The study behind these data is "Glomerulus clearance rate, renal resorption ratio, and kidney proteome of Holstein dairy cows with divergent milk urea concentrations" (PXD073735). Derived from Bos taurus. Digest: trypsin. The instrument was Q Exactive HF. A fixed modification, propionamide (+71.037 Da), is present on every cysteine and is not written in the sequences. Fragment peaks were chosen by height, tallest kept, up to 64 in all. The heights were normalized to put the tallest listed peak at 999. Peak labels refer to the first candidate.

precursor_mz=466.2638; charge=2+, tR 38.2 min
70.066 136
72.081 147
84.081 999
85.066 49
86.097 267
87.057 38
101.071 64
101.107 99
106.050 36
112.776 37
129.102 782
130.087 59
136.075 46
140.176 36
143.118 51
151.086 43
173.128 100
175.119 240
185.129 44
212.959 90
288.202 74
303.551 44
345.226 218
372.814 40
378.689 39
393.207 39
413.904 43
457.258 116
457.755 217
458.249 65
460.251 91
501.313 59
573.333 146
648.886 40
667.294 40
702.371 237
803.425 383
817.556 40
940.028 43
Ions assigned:
- 175.119: y1
- 288.202: y2
- 345.226: y3
- 460.251: y4
- 573.333: y5
- 702.371: y6
- 803.425: y7
- 393.207: y7-H2O++
- 101.107: a1
- 457.258: precursor-H2O++
- 457.755: precursor-NH3++
- 84.081: imm(K-NH3)
- 86.097: imm(L/I)
Possible sequences:
1. KTELDGLR, 99%
Modified residues: none; Calculated monoisotopic mass: 930.5134 Da; Precursor error: -0.4 ppm; Cleavages seen: 7 of 7; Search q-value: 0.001; Source protein: 3-hydroxyanthranilate 3,4-dioxygenase (HAAO, Q0VCA8); Location: 110-117; Organism: Bos taurus; Precursor neutral mass: 930.513 Da; Cleavage: one end was not made by the enzyme; Residues whose order the peaks leave open: none